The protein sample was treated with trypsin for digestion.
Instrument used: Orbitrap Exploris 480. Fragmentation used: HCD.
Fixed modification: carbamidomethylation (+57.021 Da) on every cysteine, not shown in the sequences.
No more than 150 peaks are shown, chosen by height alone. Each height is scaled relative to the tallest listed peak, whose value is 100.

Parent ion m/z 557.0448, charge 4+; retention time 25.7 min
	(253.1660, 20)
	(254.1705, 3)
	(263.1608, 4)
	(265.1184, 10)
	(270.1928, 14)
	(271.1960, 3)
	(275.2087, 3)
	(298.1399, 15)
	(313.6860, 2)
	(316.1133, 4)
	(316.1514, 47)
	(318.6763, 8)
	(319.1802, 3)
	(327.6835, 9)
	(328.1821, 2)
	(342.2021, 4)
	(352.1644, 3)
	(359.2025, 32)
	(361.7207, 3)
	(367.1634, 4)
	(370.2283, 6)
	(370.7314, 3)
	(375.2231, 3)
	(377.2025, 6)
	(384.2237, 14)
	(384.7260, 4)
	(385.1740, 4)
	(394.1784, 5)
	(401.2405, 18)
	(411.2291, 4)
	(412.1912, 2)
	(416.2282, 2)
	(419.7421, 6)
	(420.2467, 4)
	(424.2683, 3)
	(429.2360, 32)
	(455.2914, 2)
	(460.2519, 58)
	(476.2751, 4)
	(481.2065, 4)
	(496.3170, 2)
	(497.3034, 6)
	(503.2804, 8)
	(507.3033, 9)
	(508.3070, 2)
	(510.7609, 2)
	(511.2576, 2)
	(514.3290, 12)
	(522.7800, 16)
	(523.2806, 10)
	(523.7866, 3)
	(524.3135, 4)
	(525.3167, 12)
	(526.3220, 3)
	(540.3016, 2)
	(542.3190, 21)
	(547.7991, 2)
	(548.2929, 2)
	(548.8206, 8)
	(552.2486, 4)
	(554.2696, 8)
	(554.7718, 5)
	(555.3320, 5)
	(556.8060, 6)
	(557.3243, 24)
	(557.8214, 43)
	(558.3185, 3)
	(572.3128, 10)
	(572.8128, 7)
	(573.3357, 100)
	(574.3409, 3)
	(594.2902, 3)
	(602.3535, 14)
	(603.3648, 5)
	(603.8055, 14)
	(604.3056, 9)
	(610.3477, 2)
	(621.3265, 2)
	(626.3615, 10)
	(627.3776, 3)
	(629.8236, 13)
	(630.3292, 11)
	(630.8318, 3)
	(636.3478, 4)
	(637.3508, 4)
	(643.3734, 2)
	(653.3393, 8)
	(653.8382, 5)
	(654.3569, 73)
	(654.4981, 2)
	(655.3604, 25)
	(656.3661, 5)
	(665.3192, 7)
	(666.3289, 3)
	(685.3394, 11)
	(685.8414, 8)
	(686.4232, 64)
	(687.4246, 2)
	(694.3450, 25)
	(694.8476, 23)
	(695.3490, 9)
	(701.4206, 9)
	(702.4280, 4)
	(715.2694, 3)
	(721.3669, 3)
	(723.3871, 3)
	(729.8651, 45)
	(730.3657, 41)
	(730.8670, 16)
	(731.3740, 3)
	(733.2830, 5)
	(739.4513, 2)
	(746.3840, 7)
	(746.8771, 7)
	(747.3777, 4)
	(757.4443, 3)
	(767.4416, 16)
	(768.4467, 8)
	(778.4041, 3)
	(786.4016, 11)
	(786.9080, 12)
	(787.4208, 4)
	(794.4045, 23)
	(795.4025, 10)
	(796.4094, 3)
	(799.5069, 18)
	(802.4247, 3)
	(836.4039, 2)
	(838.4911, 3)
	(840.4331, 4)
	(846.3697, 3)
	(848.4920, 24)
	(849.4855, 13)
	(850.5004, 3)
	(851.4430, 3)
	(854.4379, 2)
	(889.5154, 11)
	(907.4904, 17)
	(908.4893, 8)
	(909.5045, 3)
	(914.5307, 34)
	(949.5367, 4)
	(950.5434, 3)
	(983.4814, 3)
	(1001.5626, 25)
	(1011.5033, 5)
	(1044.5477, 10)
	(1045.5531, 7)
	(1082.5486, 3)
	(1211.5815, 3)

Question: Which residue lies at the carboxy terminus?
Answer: The residue is lysine (K).

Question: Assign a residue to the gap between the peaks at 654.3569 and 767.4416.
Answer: A residue mass of 113.0841, that of leucine or isoleucine (L/I), matches the observed gap of 113.0847.

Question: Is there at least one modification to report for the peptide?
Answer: None to report.

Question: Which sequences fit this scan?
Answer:
1) LRPGTELAEDVHLGNFVETK (confidence 99%)

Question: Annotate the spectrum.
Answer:
377.2025  y(3)
476.2751  y(4)
794.4045  y(7)
907.4904  y(8)
1044.5477  y(9)
522.7800  y(9)++
572.3128  y(10)++
629.8236  y(11)++
694.3450  y(12)++
729.8651  y(13)++
786.4016  y(14)++
270.1928  b(2)
424.2683  b(4)
525.3167  b(5)
263.1608  b(5)++
654.3569  b(6)
327.6835  b(6)++
767.4416  b(7)
384.2237  b(7)++
419.7421  b(8)++
1082.5486  b(10)
685.3394  y(12)-H2O++
253.1660  b(2)-NH3
507.3033  b(5)-H2O
636.3478  b(6)-H2O
318.6763  b(6)-H2O++
375.2231  b(7)-H2O++
411.2291  b(8)-NH3++
626.3615  a(6)
739.4513  a(7)
316.1133  int. AED
352.1644  int. DVH
385.1740  int. PGTE
481.2065  int. EDVH
254.1705  b(2)-NH3 iso1
271.1960  b(2) iso1
319.1802  b(6)-H2O++ iso1
328.1821  b(6)++ iso1
384.7260  b(7)++ iso1
420.2467  b(8)++ iso1
508.3070  b(5)-H2O iso1
523.2806  y(9)++ iso1
523.7866  y(9)++ iso2
526.3220  b(5) iso1
572.8128  y(10)++ iso1
630.3292  y(11)++ iso1
630.8318  y(11)++ iso2
655.3604  b(6) iso1
656.3661  b(6) iso2
685.8414  y(12)-H2O++ iso1
694.8476  y(12)++ iso1
695.3490  y(12)++ iso2
730.3657  y(13)++ iso1
730.8670  y(13)++ iso2
731.3740  y(13)++ iso3
768.4467  b(7) iso1
786.9080  y(14)++ iso1
795.4025  y(7) iso1
796.4094  y(7) iso2
908.4893  y(8) iso1
1045.5531  y(9) iso1
Looks chimeric with: LSDLLLTPSR [z=2] - b(3) 316.1514, y(3) 359.2025, b(4) 429.2360, y(4) 460.2519, b(5) 542.3190, y(5) 573.3357, y(6) 686.4232, y(7) 799.5069, y(8) 914.5307, y(9) 1001.5626